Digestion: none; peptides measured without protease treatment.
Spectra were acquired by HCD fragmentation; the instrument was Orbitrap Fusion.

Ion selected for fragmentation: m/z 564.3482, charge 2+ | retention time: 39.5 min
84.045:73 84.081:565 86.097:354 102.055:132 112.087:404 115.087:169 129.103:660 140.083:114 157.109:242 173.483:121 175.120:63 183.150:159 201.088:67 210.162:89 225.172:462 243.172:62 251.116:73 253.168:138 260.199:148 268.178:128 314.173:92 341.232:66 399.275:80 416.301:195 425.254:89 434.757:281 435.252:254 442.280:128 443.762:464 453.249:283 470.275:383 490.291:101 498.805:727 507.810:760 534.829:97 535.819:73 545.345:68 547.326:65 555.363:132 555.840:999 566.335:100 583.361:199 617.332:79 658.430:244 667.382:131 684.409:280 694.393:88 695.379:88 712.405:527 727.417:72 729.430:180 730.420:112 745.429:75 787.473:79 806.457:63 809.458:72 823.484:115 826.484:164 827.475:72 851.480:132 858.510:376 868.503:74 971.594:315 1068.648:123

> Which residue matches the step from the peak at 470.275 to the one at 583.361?
Peak-to-peak difference 113.086; matches leucine or isoleucine (L/I), residue mass 113.084.

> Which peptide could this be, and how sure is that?
RLAELERKL - firm

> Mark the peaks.
555.84 = precursor-NH3++, 498.81 = b8++, 84.08 = imm. K-NH3, 712.41 = b6, 112.09 = imm. R-NH3, 470.28 = b4, 858.51 = y7, 86.10 = imm. L/I, 971.59 = y8, 453.25 = b4-NH3, 434.76 = b7++, 684.41 = a6, 658.43 = y5, 583.36 = b5, 416.30 = y3, 260.20 = y2, 253.17 = b2-NH3, 102.06 = imm. E, 555.36 = a5, 851.48 = b7-NH3, 442.28 = a4, 490.29 = b8-NH3++, 566.34 = b5-NH3, 314.17 = int. LAE, 695.38 = b6-NH3, 694.39 = b6-H2O, 399.28 = y3-NH3, 787.47 = y6, 868.50 = b7, 84.05 = imm. E-H2O, 545.35 = y4, 201.09 = int. AE, 341.23 = b3, 243.17 = y2-NH3

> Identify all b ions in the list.
b3, b4, b5, b6, b7 and b8.

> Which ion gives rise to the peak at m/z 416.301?
The peak at m/z 416.301 is the ion y3, which here means the last 3 residues (RKL), charge 1+.

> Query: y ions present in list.
y2, y3, y4, y5, y6, y7 and y8.